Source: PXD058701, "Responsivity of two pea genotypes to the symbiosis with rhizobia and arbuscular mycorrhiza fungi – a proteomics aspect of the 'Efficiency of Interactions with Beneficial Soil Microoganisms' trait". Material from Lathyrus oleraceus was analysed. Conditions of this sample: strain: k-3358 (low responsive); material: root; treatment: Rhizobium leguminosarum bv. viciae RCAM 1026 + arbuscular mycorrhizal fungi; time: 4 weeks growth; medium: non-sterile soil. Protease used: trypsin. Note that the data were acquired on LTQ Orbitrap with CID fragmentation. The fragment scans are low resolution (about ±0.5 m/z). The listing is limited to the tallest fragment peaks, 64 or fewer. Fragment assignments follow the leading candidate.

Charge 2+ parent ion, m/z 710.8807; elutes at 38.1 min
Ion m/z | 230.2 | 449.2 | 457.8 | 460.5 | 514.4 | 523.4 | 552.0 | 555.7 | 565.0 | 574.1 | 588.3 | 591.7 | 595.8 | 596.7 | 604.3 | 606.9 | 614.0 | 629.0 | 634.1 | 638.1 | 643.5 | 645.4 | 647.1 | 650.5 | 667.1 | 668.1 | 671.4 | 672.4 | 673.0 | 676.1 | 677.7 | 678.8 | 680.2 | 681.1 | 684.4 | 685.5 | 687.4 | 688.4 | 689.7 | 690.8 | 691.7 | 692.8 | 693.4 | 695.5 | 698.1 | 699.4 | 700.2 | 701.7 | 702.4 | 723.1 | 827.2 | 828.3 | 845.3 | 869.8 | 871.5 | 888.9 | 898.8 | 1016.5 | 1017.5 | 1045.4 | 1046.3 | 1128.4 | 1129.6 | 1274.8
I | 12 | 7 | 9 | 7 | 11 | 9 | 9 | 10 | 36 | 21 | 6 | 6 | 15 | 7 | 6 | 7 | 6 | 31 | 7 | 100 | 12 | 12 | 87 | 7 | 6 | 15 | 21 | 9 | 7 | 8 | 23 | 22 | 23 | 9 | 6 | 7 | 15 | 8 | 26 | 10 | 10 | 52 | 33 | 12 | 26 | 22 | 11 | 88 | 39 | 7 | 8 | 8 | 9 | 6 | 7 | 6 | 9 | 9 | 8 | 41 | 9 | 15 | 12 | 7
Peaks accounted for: 677.7: y6, 871.5: y8, 449.2: b3, 687.4: b5, 845.3: b7, 1045.4: b9, 523.4: b9++, 574.1: b10++, 1274.8: b11, 638.1: b11++, 701.7: parent-H2O++, 688.4: b5 iso1, 1046.3: b9 iso1
Assignment: YRETHGTSITKK
ID confidence: 98%
Calculated mass: 1419.7470 Da; Intensity explained: 31%; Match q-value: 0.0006; Neutral mass: 1419.747 Da